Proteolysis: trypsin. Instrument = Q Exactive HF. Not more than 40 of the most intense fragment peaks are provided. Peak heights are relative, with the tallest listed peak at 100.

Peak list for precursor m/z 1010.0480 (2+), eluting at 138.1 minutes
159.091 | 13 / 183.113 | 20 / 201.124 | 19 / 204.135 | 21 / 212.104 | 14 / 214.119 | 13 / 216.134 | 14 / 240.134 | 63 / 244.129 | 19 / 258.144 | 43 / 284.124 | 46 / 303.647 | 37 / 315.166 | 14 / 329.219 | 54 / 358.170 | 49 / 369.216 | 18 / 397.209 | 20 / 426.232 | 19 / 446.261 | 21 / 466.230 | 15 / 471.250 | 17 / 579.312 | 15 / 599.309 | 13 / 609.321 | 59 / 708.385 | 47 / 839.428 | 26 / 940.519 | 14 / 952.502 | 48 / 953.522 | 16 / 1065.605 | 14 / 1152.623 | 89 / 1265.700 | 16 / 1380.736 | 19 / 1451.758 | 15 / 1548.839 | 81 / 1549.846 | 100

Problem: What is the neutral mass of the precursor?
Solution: 2018.081 Da [(m/z − 1.00728) × 2].

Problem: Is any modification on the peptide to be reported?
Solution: No, nothing to report.

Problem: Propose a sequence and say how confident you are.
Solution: ISGVNPADISILMVYLEGK
Assignment confidence: 99%

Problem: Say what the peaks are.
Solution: 183.11 -> b_2-H2O; 201.12 -> b_2; 204.14 -> y_2; 212.10 -> int(NP); 214.12 -> int(VN); 240.13 -> b_3-H2O; 244.13 -> int(SGV); 258.14 -> b_3; 284.12 -> int(PAD); 315.17 -> y_3-H2O; 358.17 -> int(SGVN); 397.21 -> int(PADI); 446.26 -> y_4; 471.25 -> b_5; 609.32 -> y_5; 708.39 -> y_6; 839.43 -> y_7; 952.50 -> y_8; 953.52 -> y_18²⁺; 1065.61 -> y_9; 1152.62 -> y_10; 1265.70 -> y_11; 1380.74 -> y_12; 1451.76 -> y_13; 1548.84 -> y_14; 1549.85 -> y_14 iso1

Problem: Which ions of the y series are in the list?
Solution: y2, y4, y5, y6, y7, y8, y9, y10, y11, y12, y13, y14 and y18.